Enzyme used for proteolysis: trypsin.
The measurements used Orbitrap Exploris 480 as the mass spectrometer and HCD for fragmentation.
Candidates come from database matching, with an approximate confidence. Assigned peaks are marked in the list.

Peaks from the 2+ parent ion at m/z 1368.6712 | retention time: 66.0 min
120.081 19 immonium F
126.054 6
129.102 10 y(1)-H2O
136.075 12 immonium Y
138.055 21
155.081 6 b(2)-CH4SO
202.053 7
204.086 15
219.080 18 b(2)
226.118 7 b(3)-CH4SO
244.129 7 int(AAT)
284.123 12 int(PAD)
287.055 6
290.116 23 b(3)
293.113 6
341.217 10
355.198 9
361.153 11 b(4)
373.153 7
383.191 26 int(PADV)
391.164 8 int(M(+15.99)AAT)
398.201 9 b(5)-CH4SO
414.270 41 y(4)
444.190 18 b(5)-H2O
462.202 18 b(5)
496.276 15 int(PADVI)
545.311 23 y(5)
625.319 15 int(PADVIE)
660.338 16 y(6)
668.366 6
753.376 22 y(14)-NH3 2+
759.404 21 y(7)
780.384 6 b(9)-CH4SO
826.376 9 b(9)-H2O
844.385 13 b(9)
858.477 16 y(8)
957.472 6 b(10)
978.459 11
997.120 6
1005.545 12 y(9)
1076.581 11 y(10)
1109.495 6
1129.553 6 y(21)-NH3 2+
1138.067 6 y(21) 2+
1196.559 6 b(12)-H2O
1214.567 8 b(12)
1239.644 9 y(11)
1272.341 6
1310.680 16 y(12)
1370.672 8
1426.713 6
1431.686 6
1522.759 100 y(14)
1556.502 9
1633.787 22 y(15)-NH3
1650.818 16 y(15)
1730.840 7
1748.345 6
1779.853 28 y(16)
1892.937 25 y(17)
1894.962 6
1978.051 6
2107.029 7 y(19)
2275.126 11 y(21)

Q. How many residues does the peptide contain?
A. 26 residues.

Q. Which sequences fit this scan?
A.
#1 AM(+15.99)AATPADVIEQPDAYAFVVDMPGIK - 0.99

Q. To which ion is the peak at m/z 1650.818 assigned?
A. m/z 1650.818 is labelled y(15), which refers to the last 15 residues (QPDAYAFVVDMPGIK), charge 1+.

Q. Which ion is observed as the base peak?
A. The identity of the m/z 1522.759 peak is y(14): the last 14 residues (PDAYAFVVDMPGIK), charge 1+.

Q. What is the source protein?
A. (rape) hypothetical protein (DARMORV10_A10P25740.1, I7DDY9, Brassica napus), residues 40 to 65.

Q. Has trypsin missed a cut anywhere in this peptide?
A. No, none.